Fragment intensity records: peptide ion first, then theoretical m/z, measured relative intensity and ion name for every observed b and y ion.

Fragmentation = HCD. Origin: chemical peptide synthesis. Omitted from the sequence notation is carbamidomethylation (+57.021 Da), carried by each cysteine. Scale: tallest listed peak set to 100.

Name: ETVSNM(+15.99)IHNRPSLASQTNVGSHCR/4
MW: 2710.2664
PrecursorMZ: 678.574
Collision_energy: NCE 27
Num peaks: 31
231.098 20 b2
308.635 17 y5 2+
335.150 7 y2
358.169 10 y6 2+
415.190 7 y7 2+
465.714 10 y8 2+
472.209 7 y3
559.241 13 y4
595.292 13 y16 3+
599.785 3 b10 2+
616.262 100 y5
640.978 17 y17 3+
665.320 7 y12 2+
666.322 7 b18 3+
678.673 23 y18 3+
699.344 7 b19 3+
715.330 20 y6
727.685 10 y19 3+
757.362 7 y14 2+
765.699 17 y20 3+
783.888 7 b14 2+
794.710 67 y21 3+
827.404 10 b15 2+
827.733 43 y22 3+
829.373 20 y7
861.415 3 y23 3+
891.434 13 b16 2+
892.434 10 y16 2+
930.421 7 y8
941.957 7 b17 2+
998.979 27 b18 2+

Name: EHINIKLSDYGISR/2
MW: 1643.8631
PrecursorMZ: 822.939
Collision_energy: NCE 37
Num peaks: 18
175.119 15 y1
262.151 3 y2
267.109 100 b2
380.193 39 b3
432.257 6 y4
494.236 19 b4
519.783 3 y9 2+
595.320 74 y5
607.320 10 b5
689.888 2 y12 2+
710.347 8 y6
758.418 3 y13 2+
797.379 30 y7
910.463 45 y8
1038.558 59 y9
1151.642 19 y10
1265.685 46 y11
1378.769 16 y12

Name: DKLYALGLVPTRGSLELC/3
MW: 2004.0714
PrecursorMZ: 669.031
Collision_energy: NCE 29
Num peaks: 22
179.048 100 y1
244.129 4 b2
292.133 32 y2
357.213 5 b3
381.213 3 b7 2+
421.175 1 y3
437.755 2 b8 2+
516.761 14 y9 2+
520.277 3 b4
566.295 1 y10 2+
591.314 5 b5
704.398 6 b6
736.417 2 b14 2+
743.408 2 y14 2+
761.419 16 b7
792.959 3 b15 2+
857.480 23 b16 2+
874.503 22 b8
914.022 8 b17 2+
973.572 7 b9
1032.514 33 y9
1131.583 1 y10

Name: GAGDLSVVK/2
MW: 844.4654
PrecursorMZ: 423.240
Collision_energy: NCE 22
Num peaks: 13
129.066 40 b2
147.113 8 y1
186.087 5 b3
246.181 5 y2
301.114 4 b4
345.250 2 y3
359.211 2 y7 2+
394.729 9 y8 2+
432.282 10 y4
545.366 14 y5
660.393 10 y6
699.367 2 b8
717.414 100 y7

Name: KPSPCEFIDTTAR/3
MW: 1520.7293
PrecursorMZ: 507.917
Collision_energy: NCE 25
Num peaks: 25
175.119 5 y1
226.155 6 b2
246.156 3 y2
282.143 1 y5 2+
285.639 2 b5 2+
313.187 4 b3
338.685 4 y6 2+
347.204 10 y3
350.160 9 b6 2+
412.219 2 y7 2+
423.694 12 b7 2+
448.251 27 y4
480.236 2 b8 2+
537.750 3 b9 2+
563.278 100 y5
570.270 6 b5
588.274 2 b10 2+
605.282 2 y10 2+
676.362 34 y6
699.313 42 b6
823.431 6 y7
846.381 58 b7
952.473 2 y8
959.466 5 b8
1074.492 2 b9

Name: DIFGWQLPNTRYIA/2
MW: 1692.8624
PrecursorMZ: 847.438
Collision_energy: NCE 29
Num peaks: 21
203.139 2 y2
229.118 17 b2
376.187 8 b3
433.208 19 b4
522.303 4 y4
619.287 11 b5
623.351 3 y5
631.338 1 y10 2+
664.841 4 b11 2+
733.383 1 y12 2+
737.394 3 y6
746.373 5 b12 2+
747.346 12 b6
834.447 100 y7
860.430 15 b7
947.531 33 y8
1075.589 28 y9
1261.669 4 y10
1318.690 8 y11
1328.675 2 b11
1465.759 2 y12

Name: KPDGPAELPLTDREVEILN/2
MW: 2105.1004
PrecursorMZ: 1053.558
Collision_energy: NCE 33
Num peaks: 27
133.061 12 y1
226.155 61 b2
246.145 16 y2
341.182 100 b3
359.229 2 y3
398.203 20 b4
453.240 1 b9 2+
495.256 3 b5
566.293 14 b6
695.336 36 b7
695.870 3 b13 2+
760.391 7 b14 2+
808.420 43 b8
809.925 7 b15 2+
872.484 26 y7
874.447 34 b16 2+
883.470 2 y16 2+
930.989 30 b17 2+
987.531 34 b18 2+
989.510 10 y18 2+
1018.557 5 b10
1088.558 6 y9
1119.604 2 b11
1201.642 2 y10
1234.631 4 b12
1298.695 46 y11
1411.779 9 y12

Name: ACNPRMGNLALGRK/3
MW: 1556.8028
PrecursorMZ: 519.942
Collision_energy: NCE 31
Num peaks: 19
147.113 6 y1
232.075 24 b2
237.163 2 y4 2+
272.682 4 y5 2+
329.224 2 y6 2+
360.235 11 y3
451.192 4 b8 2+
473.319 29 y4
507.734 3 b9 2+
544.357 31 y5
558.327 2 y10 2+
606.853 74 y11 2+
657.441 2 y6
663.875 100 y12 2+
743.890 20 y13 2+
901.377 12 b8
959.545 2 y9
1014.461 4 b9
1085.498 4 b10

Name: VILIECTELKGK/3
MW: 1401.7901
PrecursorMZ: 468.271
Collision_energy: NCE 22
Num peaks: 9
204.134 1 y2
213.160 16 b2
326.244 3 b3
482.742 6 y8 2+
539.284 17 y9 2+
595.826 100 y10 2+
652.368 11 y11 2+
835.434 2 y7
964.477 6 y8

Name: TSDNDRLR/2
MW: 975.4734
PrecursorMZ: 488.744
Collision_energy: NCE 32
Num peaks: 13
175.119 51 y1
189.087 18 b2
280.169 4 y4 2+
288.203 19 y2
304.114 3 b3
337.191 100 y5 2+
394.704 20 y6 2+
438.220 24 y7 2+
444.304 13 y3
533.184 7 b5
689.285 17 b6
788.401 3 y6
802.369 8 b7

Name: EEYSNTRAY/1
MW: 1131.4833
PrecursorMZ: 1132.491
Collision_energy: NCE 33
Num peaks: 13
259.092 17 b2
409.219 8 y3
422.156 6 b3
509.188 4 b4
510.267 15 y4
623.231 5 b5
624.310 10 y5
711.342 13 y6
724.278 10 b6
874.405 100 y7
880.380 59 b7
951.417 23 b8
1003.448 48 y8

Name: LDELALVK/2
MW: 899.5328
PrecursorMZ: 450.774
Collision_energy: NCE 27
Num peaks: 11
147.113 10 y1
229.118 41 b2
246.181 13 y2
358.161 14 b3
359.265 9 y3
430.302 19 y4
471.245 1 b4
542.282 11 b5
543.386 21 y5
672.429 69 y6
787.456 100 y7